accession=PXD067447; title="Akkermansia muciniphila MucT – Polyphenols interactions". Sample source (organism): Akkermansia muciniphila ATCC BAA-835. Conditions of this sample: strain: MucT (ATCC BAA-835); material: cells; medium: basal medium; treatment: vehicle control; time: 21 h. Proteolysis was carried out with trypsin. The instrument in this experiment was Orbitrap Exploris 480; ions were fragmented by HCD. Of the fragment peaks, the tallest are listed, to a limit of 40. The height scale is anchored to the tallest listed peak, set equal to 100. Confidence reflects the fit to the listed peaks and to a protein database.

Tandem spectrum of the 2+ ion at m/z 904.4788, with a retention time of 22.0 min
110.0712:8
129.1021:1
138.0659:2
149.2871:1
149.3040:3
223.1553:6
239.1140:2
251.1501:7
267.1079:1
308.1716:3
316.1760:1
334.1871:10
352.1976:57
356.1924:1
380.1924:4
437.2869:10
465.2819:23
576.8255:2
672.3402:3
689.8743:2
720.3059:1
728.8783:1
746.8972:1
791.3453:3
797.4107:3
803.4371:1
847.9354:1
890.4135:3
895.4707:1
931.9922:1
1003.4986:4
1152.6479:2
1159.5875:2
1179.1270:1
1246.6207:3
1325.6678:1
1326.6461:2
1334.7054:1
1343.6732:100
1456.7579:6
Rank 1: LTHLSEVAHIGSSLGMR
Match confidence: 75%
Also possible: another sequence or form - 25%
Measured neutral mass: 1806.943 Da
Annotated peaks: [(1343.67, "y13"), (352.20, "b3"), (465.28, "b4"), (334.19, "b3-H2O"), (437.29, "a4"), (110.07, "immonium H"), (251.15, "internal-HL"), (223.16, "internal-HL-CO"), (1456.76, "y14"), (308.17, "internal-VAH"), (797.41, "y15 2+"), (672.34, "y13 2+"), (1326.65, "y13-NH3"), (239.11, "internal-TH"), (728.88, "y14 2+"), (1325.67, "y13-H2O"), (847.94, "y16 2+"), (895.47, "precursor-H2O 2+")]